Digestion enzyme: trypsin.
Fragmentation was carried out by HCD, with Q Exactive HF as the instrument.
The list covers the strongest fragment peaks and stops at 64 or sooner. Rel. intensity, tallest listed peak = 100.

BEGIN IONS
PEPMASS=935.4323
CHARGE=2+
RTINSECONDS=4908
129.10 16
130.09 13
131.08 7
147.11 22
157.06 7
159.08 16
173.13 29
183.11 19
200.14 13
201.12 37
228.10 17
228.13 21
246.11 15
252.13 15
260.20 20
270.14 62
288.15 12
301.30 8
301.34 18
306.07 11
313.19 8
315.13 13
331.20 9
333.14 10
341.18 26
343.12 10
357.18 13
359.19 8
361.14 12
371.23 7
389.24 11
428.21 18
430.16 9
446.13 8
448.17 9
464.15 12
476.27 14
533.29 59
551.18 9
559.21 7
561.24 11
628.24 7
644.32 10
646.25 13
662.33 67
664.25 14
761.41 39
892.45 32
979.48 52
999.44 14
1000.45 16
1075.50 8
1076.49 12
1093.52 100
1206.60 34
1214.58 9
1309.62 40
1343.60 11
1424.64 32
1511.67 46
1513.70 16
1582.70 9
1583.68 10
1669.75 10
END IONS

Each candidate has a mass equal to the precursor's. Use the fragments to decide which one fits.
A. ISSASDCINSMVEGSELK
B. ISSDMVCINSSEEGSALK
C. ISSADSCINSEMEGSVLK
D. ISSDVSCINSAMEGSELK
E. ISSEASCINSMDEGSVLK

(A)
Matched ions (b and y): 21 for A, 6 for B, 15 for C, 10 for D and 6 for E.

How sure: 0.99
Ion assignments:
129.10	y(1)-H2O
130.09	y(1)-NH3
131.08	internal SA-CO
147.11	y(1)
159.08	internal SA
173.13	a(2)
183.11	b(2)-H2O
200.14	internal IN-CO
201.12	b(2)
228.10	internal SSA-H2O
228.13	internal IN
246.11	internal SSA
260.20	y(2)
270.14	b(3)-H2O
288.15	b(3)
306.07	internal SDC
331.20	a(4)
333.14	internal SSAS
341.18	b(4)-H2O
359.19	b(4)
361.14	internal SASD
371.23	y(3)-H2O
389.24	y(3)
428.21	b(5)-H2O
476.27	y(4)
533.29	y(5)
561.24	b(6)
644.32	y(6)-H2O
646.25	b(7)-H2O
662.33	y(6)
664.25	b(7)
761.41	y(7)
892.45	y(8)
979.48	y(9)
1075.50	y(10)-H2O
1076.49	y(10)-NH3
1093.52	y(10)
1206.60	y(11)
1309.62	y(12)
1424.64	y(13)
1511.67	y(14)
1582.70	y(15)
1669.75	y(16)